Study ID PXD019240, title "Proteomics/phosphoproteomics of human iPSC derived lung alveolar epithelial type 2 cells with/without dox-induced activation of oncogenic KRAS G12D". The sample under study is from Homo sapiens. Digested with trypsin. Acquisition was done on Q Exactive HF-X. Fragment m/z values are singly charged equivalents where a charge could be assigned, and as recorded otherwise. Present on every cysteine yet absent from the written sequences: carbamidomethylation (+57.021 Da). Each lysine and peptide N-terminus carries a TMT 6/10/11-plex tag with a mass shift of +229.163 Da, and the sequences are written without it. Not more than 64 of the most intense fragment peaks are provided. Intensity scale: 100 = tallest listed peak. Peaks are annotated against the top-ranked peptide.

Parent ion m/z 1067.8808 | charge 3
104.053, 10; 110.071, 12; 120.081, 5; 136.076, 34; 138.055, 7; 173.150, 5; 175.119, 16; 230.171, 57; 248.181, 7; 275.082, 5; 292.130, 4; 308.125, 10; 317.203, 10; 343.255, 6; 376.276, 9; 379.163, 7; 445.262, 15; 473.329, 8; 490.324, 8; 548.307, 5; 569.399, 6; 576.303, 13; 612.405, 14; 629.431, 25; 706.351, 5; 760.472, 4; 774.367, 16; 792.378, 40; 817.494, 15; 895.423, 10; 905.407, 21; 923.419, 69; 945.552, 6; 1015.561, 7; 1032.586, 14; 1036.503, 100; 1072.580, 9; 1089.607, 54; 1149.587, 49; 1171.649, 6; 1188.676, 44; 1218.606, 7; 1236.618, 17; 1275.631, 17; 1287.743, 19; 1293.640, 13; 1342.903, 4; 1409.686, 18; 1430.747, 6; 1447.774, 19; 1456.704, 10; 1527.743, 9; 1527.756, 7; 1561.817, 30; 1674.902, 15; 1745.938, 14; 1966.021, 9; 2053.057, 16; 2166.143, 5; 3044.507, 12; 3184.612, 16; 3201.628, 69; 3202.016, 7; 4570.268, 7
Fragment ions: Imm-M = 104.053 | Imm-Y = 136.076 | y1 = 175.119 | cleaved tag = 230.171 | NC internal = 275.082 | GYA internal = 292.130 | SGY internal = 308.125 | b1 = 317.203 | SGYA internal = 379.163 | b2 = 445.262 | a3 = 548.307 | b3 = 576.303 | y3-NH3 = 612.405 | y3 = 629.431 | y4 = 760.472 | b5-H2O = 774.367 | b5 = 792.378 | y5 = 817.494 | a6 = 895.423 | b6-H2O = 905.407 | b6 = 923.419 | y6 = 945.552 | y7-NH3 = 1015.561 | y7 = 1032.586 | b7 = 1036.503 | y8-NH3 = 1072.580 | y8 = 1089.607 | b8 = 1149.587 | y9-NH3 = 1171.649 | y9 = 1188.676 | b9-H2O = 1218.606 | b9 = 1236.618 | b10-H2O = 1275.631 | y10 = 1287.743 | b10 = 1293.640 | y11-NH3 = 1430.747 | y11 = 1447.774 | b11 = 1456.704 | b12 = 1527.743 | y12 = 1561.817 | y13 = 1674.902 | y14 = 1745.938 | y16 = 1966.021 | y17 = 2053.057 | y18 = 2166.143 | precursor = 3201.628
Suggested sequence: SQMESMLISGYALNCVVGSQGMPKR
Conf.: confident, 99%
Other contenders: none
Monoisotopic mass: 3200.6220 Da | Explained intensity: 87% | Protein: T-complex protein 1 subunit alpha (TCP1, P17987) | Observed mass: 3200.621 Da | Residues the ladder does not order: E4-S5, P23-K24